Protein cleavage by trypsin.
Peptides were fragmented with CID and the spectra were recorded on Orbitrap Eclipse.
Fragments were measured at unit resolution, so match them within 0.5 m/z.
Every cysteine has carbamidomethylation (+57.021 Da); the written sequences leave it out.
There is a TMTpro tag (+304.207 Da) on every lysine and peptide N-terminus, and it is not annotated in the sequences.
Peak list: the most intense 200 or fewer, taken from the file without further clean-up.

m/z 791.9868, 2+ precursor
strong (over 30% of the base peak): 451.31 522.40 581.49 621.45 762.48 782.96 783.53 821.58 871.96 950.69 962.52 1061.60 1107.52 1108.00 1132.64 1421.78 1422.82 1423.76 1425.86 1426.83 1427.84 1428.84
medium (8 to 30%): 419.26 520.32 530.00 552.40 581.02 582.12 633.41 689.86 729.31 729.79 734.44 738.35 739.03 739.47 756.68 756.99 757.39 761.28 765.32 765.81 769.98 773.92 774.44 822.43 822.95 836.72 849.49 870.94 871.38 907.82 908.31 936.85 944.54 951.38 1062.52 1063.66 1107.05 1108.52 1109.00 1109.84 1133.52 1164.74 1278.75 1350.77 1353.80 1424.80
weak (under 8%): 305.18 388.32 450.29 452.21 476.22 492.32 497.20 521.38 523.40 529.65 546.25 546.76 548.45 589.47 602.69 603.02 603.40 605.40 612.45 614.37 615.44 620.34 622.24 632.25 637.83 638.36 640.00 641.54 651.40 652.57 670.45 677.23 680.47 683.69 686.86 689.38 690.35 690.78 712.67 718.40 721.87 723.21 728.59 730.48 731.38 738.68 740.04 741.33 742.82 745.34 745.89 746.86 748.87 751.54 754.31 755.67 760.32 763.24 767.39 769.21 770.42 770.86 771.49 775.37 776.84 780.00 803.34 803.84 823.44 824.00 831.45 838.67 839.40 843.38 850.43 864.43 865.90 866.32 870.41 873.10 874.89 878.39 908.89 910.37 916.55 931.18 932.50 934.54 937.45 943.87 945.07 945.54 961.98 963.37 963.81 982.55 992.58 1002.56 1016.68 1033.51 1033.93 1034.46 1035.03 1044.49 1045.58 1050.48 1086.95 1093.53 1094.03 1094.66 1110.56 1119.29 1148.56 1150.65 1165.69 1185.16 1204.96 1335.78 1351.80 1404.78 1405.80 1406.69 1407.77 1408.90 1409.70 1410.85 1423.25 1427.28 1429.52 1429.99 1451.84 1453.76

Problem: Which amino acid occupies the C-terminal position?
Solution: It is lysine (K).

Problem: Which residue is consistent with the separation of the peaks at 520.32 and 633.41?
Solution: The step is 113.09; leucine or isoleucine (L/I) has residue mass 113.08 and matches it.

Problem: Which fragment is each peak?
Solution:
y1+: 451.31
y2+: 522.40
y3+: 621.45
y4+: 734.44
y5+: 821.58
y6+: 950.69
y7+: 1063.66
y8+: 1164.74
b1+: 419.26
b2+: 520.32
b3+: 633.41
b4+: 762.48
b5+: 849.49
b6+: 962.52
b7+: 1061.60
b8+: 1132.64
y3-H2O+: 603.40
b5-H2O+: 831.45
b6-H2O+: 944.54
a2+: 492.32
a3+: 605.40
prec-H2O++: 782.96
y1+ iso1: 452.21
b2+ iso1: 521.38
y2+ iso1: 523.40
y5+ iso1: 822.43
b5+ iso1: 850.43
b6+ iso1: 963.37
b7+ iso1: 1062.52
b8+ iso1: 1133.52
y8+ iso1: 1165.69

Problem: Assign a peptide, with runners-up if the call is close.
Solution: NTLESLVAK - 0.99